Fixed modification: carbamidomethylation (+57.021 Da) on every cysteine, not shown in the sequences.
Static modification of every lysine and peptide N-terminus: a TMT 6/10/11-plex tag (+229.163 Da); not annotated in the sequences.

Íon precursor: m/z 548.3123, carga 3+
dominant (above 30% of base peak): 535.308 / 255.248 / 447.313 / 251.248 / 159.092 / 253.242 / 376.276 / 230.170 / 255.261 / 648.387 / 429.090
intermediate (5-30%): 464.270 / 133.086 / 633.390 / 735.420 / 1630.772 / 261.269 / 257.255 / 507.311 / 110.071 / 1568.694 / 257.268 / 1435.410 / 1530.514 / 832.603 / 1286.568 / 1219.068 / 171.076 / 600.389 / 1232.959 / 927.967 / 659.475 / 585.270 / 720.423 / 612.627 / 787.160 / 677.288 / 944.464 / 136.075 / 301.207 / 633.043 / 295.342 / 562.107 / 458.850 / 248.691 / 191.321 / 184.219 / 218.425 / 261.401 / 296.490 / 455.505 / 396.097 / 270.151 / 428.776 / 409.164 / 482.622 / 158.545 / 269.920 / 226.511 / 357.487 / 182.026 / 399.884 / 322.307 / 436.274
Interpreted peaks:
  376.276 y1 +K
  447.313 y2 +A
  633.390 y3 +W
  720.423 y4 +S
  301.207 b1 +A
  464.270 b2 +Y
  535.308 b3 +A
  648.387 b4 +I
  735.420 b5 +S
  436.274 a2
  507.311 a3
  136.075 imm Y
  159.092 imm W
  230.170 cleaved tag
Top hit: AYAISTSSWAK
Est. probability: 0.99
Formula: C70[13C]8H121N15[15N]2O21
Calculated monoisotopic mass: 1641.9132 Da
Explained intensity: 38%
Bonds covered: 9 of 10
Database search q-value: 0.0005
Source protein: Apolipoprotein M (A0A3Q2EHY2)
Protein positions: 91-101

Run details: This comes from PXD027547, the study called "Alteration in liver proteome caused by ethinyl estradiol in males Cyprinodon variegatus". The sample originates from Cyprinodon variegatus. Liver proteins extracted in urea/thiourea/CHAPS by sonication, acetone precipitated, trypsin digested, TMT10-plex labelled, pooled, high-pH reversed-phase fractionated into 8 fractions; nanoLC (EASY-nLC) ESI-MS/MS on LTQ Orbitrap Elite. Conditions of this sample: run type: fraction series; material: liver; sex: male; TMT mix: 5 ethinyl estradiol 100 ng/L pools and 5 solvent control (DMSO) pools; time: 7 days exposure. The proteins had been digested by trypsin. These spectra were measured on LTQ Orbitrap Elite.